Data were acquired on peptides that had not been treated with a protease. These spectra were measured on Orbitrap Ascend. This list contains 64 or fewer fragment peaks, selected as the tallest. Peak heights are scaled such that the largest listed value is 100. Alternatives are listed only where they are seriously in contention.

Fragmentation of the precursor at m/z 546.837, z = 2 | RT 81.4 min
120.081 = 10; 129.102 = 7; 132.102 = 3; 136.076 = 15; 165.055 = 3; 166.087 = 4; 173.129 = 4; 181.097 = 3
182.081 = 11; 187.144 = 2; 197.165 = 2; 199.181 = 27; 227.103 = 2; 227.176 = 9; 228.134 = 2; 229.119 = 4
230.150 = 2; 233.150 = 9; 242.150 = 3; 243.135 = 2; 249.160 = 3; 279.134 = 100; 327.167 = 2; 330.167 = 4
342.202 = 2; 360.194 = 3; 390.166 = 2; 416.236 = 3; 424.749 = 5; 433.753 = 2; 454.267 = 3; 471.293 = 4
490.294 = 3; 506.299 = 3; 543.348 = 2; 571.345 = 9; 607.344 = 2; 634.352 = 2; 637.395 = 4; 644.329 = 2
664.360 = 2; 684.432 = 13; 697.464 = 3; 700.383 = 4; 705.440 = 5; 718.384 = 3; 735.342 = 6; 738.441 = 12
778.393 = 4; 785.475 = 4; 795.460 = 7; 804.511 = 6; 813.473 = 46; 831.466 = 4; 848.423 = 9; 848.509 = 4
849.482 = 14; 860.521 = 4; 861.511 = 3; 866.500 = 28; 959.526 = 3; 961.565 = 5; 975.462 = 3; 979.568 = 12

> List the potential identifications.
ILQTKLYTL
Assignment confidence: secure, 99%

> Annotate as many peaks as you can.
132.102 [y1] | 136.076 [immonium Y] | 199.181 [a2] | 227.176 [b2] | 233.150 [y2] | 424.749 [y7-H2O^2+] | 433.753 [y7^2+] | 471.293 [int LQTK] | 490.294 [y8^2+] | 506.299 [int TKLY] | 637.395 [y5] | 697.464 [b6] | 738.441 [y6] | 849.482 [y7-NH3] | 860.521 [b7] | 866.500 [y7] | 961.565 [b8]

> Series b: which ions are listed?
b2, b6, b7 and b8.

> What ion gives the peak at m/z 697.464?
The ion b6 accounts for m/z 697.464: the first 6 residues (ILQTKL), charge 1+.

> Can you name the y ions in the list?
y1, y2, y5, y6, y7 and y8.